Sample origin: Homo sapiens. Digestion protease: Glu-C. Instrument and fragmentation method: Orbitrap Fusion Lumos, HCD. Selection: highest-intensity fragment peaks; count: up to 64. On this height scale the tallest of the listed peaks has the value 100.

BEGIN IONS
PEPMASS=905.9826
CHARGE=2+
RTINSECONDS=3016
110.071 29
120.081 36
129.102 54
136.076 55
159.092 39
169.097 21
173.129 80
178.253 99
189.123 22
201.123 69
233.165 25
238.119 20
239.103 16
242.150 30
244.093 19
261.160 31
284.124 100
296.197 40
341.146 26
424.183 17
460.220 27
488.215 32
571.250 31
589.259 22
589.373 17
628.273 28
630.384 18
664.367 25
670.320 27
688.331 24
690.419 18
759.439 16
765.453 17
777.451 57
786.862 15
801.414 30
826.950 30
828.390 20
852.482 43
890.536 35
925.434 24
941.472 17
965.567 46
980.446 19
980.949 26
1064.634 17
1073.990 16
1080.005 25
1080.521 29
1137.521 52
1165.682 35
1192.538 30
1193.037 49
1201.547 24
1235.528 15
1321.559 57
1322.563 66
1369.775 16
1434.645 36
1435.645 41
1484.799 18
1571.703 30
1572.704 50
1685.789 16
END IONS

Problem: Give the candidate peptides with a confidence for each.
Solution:
* GTPADGFTVLSTKSLFLG - 99%

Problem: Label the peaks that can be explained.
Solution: immonium F 120.08, y2+ 189.12, b3-H2O+ 238.12, b5-H2O+ 424.18, b7-H2O+ 628.27, y7+ 765.45, y16++ 826.95, b9-H2O+ 828.39, y8+ 852.48, b10-H2O+ 941.47, y9+ 965.57, y10+ 1064.63, y11+ 1165.68, y13+ 1369.78, y14+ 1484.80

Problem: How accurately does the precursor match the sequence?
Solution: The computed m/z is 905.9829; the error is therefore -0.3 ppm.